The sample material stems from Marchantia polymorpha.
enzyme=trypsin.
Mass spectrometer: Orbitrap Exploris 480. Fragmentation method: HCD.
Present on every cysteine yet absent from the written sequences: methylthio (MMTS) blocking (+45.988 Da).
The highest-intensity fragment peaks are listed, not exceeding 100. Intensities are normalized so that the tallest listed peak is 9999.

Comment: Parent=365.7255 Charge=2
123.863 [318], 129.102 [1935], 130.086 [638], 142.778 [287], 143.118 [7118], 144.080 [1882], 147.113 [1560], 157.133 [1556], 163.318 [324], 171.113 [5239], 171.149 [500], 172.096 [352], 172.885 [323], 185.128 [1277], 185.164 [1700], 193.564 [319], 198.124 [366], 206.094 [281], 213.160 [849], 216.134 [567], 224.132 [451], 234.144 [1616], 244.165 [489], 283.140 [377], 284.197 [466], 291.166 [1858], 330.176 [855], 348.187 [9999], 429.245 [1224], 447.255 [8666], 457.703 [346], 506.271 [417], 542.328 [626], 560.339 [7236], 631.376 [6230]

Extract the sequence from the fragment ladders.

In neutral form, the 2+ precursor at m/z 365.7255 has a mass of 729.436 Da.

y series, read from the C-terminus, beginning at water plus a proton (19.018):
y1 147.113: +128.095 = K
y2 234.144: +87.031 = S
y3 291.166: +57.022 = G
y4 348.187: +57.021 = G
y5 447.255: +99.068 = V
y6 560.339: +113.084 = L/I
y7 631.376: +71.037 = A
How far from the last y ion to MH+? 99.07 = V

Starting from a proton (1.007), the b series reads from the N-terminus:
b2 171.113: +170.106 = possibly A + V, or G + L/I
b3 284.197: +113.084 = L/I

Peptide: VAIVGGSK | calculated mass: 729.438 Da. These steps cannot tell L from I.

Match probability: 0.99
Labelled peaks: y1 147.113, y2 234.144, y3 291.166, y4 348.187, y5 447.255, y5^2 224.132, y6 560.339, y7 631.376, b2 171.113, b3 284.197, y1-18 129.102, y1-17 130.086, y2-18 216.134, y4-18 330.176, y5-18 429.245, y6-18 542.328, a2 143.118, int AI-28 157.133, int AI 185.128, int IV-28 185.164, int IV 213.160